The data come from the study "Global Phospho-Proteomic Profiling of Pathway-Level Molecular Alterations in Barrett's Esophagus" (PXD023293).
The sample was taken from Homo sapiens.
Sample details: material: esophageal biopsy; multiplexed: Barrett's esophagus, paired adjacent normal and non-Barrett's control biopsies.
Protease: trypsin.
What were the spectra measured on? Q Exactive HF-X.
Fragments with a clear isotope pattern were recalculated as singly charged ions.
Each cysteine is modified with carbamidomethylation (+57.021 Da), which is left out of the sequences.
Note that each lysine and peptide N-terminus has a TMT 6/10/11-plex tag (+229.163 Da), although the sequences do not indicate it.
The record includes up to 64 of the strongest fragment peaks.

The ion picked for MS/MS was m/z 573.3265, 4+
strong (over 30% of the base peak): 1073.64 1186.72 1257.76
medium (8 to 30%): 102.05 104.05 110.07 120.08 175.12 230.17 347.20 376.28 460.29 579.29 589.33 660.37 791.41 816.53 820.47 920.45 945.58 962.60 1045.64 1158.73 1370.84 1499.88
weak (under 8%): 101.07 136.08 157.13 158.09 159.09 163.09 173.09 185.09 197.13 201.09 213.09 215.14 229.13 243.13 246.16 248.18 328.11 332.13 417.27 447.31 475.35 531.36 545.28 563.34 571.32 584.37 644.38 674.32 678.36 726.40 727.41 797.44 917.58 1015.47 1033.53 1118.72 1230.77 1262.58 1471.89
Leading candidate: KTQEQLALEMAELTAR 0.99
PTMs: only the fixed ones; Elemental formula: C93[13C]8H174N24[15N]2O31S; Precursor error: +0.0 ppm; Explained intensity: 75%; From protein: Moesin (MSN, P26038)
Matched peaks: 101.07 immonium Q | 102.05 immonium E | 104.05 immonium M | 158.09 y1-NH3 | 173.09 internal TA | 175.12 y1 | 197.13 internal LT-H2O | 201.09 internal AE | 215.14 internal LT | 229.13 y2-NH3 | 230.17 whole tag | 243.13 internal LE | 246.16 y2 | 332.13 internal EMA | 347.20 y3 | 460.29 y4 | 571.32 y5-H2O | 589.33 y5 | 660.37 y6 | 791.41 y7 | 816.53 b3 | 917.58 a4 | 920.45 y8 | 945.58 b4 | 1033.53 y9 | 1045.64 a5 | 1073.64 b5 | 1158.73 a6 | 1186.72 b6 | 1257.76 b7 | 1370.84 b8 | 1471.89 a9 | 1499.88 b9